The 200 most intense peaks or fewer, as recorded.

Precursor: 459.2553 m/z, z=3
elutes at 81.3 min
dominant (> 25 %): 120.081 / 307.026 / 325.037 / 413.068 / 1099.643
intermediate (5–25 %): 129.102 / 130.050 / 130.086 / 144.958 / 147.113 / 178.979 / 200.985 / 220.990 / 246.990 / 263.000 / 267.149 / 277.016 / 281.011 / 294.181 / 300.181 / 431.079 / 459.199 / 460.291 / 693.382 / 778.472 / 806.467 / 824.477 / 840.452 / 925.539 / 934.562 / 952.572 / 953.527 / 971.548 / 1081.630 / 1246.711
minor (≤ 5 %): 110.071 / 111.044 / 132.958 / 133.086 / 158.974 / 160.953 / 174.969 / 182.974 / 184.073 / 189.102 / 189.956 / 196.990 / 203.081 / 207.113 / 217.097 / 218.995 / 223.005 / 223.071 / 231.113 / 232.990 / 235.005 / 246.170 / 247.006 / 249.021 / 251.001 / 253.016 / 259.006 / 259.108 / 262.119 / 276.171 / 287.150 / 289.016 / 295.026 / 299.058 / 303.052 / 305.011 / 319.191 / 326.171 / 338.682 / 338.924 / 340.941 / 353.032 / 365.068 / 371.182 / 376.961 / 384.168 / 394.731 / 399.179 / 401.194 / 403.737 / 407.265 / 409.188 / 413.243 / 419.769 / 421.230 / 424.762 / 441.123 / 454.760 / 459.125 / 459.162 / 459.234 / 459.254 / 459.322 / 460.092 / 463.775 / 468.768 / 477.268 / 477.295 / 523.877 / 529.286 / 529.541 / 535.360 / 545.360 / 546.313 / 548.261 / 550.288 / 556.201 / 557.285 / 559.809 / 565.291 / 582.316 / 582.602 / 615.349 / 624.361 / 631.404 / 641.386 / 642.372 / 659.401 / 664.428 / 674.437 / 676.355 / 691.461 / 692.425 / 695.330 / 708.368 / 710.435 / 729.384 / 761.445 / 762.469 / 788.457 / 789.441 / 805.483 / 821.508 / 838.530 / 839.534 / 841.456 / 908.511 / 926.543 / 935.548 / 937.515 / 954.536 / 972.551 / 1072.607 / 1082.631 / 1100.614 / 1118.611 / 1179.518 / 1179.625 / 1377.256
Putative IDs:
#1 (+42.01)-SFFNFRKIFK, 99%
Elemental formula: C69H98N16O14
Calculated mass: 1374.7448 Da
Precursor error: -0.6 ppm
Share of listed intensity explained: 35%
Backbone bonds with an ion: 9 of 9
Source protein: STE20-like serine/threonine-protein kinase (SLK, Q9H2G2)
Organism: Homo sapiens
Fragment matches: immonium F at 120.081; y(1)-H2O at 129.102; b(1) at 130.050; y(1)-NH3 at 130.086; y(1) at 147.113; b(2)-H2O at 259.108; y(2)-H2O at 276.171; y(2) at 294.181; y(3) at 407.265; int. FFN at 409.188; y(6)^2 at 419.769; prec^3 at 459.254; y(4) at 535.360; int. FRKI at 545.360; int. NFRK at 546.313; int. FNFR at 565.291; y(9)-NH3^2 at 615.349; y(5)-NH3 at 674.437; y(5) at 691.461; y(6)-NH3 at 821.508; y(6) at 838.530; y(6)+i at 839.534; y(7)-NH3 at 935.548; y(7) at 952.572; y(8) at 1099.643; y(9) at 1246.711

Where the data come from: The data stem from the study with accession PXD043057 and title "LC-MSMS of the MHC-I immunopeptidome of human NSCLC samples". The biological source of the sample is Homo sapiens. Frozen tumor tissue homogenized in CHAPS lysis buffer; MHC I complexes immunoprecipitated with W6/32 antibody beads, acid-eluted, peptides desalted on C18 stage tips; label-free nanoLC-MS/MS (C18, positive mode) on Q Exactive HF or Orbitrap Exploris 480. Sample details: material: lung tumor tissue; clinical group: non-small cell lung carcinoma; extract: MHC class I immunoprecipitation (W6/32), eluted peptides. No digest: the peptides were measured without adding a protease.